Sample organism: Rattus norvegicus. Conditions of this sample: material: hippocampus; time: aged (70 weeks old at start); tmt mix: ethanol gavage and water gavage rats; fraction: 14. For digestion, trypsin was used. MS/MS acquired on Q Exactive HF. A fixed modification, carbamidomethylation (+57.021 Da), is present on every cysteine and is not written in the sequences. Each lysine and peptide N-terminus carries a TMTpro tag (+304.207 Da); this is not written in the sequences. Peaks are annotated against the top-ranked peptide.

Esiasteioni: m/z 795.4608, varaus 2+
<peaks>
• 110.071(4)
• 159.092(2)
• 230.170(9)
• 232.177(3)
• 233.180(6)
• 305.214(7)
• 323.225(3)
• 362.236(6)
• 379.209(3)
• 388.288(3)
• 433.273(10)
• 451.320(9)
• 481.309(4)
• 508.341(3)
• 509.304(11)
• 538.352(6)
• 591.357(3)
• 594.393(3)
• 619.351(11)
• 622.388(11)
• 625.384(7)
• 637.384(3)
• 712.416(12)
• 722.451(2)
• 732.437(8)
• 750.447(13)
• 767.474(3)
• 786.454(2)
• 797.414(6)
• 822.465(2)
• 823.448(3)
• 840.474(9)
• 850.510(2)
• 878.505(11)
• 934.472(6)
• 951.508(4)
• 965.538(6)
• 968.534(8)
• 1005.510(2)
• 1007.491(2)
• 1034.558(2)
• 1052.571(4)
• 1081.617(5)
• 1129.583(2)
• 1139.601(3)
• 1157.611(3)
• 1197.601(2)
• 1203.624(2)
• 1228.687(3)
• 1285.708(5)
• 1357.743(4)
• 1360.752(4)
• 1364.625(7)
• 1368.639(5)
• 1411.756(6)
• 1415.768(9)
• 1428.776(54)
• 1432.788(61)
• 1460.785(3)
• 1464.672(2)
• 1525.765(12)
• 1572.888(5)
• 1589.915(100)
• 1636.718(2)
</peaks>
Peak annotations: 305.214 cleaved tag, 362.236 b1, 451.320 y1, 481.309 a2, 509.304 b2, 538.352 y2, 594.393 a3, 622.388 b3, 625.384 y3, 712.416 y4, 722.451 a4, 732.437 b4-H2O, 750.447 b4, 786.454 prec-H2O(2+), 822.465 y5-H2O, 823.448 y5-NH3, 840.474 y5, 850.510 a5, 878.505 b5, 951.508 y6-NH3, 965.538 b6, 968.534 y6, 1034.558 b7-H2O, 1052.571 b7, 1081.617 y7, 1139.601 b8, 1228.687 y8, 1589.915 prec
Proposed peptide: GFLQQSSSK (confident)
Modifications: only the fixed ones; Chemical formula: C58[13C]14H118N14[15N]4O21; Calculated monoisotopic mass: 1588.9070 Da; Intensity explained: 50%; From protein: Sodium-coupled neutral amino acid transporter 3 (Slc38a3, Q9JHZ9); Organism: Rattus norvegicus; Stretches of unproven order: none